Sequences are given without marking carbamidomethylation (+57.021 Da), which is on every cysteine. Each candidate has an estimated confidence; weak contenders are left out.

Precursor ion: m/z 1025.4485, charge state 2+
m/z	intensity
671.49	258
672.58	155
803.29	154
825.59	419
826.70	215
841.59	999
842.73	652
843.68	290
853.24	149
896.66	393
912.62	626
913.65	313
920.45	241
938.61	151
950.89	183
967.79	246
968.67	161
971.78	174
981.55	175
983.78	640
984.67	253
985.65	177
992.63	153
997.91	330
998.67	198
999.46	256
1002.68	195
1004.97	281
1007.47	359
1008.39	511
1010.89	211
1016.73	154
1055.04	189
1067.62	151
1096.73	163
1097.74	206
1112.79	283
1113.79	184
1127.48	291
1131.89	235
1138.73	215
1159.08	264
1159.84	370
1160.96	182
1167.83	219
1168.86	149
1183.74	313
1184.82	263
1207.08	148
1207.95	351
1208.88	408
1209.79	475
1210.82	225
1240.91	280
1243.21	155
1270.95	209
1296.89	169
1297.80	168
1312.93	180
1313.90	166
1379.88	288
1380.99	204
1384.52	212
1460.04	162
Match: GIDSSMFEAEAAGLDAM(+15.99)YR
Conf.: highly likely
Mods: oxidation on M17 | Precursor error: +0.2 ppm | Share of listed intensity explained: 41% | Backbone bonds with an ion: 7 of 18
Fragment annotation:
y7 841.59
y7 M+1 842.73
y9 983.78
y8 912.62
b12 1209.79
y8 M+1 913.65
y11 1183.74
b14 1379.88
y10 1112.79
y11 M+1 1184.82
y5 671.49
y9 M+1 984.67
b12 M+1 1210.82
b11 1138.73
b14 M+1 1380.99
y10 M+1 1113.79
y12 1312.93
y12 M+1 1313.90
p-H2O++ 1016.73
b9 938.61
b10 1067.62

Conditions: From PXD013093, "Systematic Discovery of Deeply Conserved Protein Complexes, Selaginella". Organism of origin: Selaginella moellendorffii. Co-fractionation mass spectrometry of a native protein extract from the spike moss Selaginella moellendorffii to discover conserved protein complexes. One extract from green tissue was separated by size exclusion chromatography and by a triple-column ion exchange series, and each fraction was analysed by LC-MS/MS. Conditions of this sample: run type: fraction series; material: green tissue; extract: native protein extract, size exclusion chromatography; fraction: SEC fraction 30. Cleavage enzyme: trypsin. Data were collected on Orbitrap Fusion Lumos. Fragment masses are of low resolution, good to about 0.5 m/z.